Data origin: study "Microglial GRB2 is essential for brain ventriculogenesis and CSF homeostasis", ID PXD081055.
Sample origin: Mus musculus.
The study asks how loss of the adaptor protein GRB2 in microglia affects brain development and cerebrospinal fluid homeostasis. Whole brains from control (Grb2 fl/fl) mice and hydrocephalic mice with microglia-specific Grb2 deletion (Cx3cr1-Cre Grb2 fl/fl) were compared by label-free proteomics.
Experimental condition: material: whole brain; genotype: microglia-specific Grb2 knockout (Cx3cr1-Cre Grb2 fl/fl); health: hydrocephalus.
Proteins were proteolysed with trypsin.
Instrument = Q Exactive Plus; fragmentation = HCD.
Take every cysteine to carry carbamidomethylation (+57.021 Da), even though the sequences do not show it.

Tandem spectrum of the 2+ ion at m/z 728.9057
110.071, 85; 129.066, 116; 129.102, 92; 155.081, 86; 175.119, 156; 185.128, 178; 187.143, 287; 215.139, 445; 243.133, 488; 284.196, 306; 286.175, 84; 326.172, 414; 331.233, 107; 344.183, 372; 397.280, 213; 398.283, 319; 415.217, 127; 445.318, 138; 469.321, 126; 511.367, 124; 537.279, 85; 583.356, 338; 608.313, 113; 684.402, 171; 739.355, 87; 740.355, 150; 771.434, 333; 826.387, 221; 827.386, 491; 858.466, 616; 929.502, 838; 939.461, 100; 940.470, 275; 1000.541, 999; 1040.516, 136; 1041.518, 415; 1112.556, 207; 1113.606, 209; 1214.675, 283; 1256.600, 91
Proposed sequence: IETIAASSTPTPIR
Conf.: high
Molecular formula: C63H109N17O22 | Intensity explained: 56% | Backbone bonds with an ion: 9 of 13 | Organism: Mus musculus | Precursor neutral mass: 1455.797 Da
Assignments: {"y1": 175.119, "int IA": 185.128, "a2": 215.139, "b2": 243.133, "int TIA": 286.175, "b3-H2O": 326.172, "b3": 344.183, "int ETIA": 415.217, "y5": 583.356, "y6": 684.402, "y7": 771.434, "y8": 858.466, "y9": 929.502, "y10": 1000.541, "y12": 1214.675}
Apparently also in the isolation window: AGAGSATLSMAYAGAR (2+), giving b2 129.066, y5 537.279, y6 608.313, y7 739.355, y8 826.387, y10 1040.516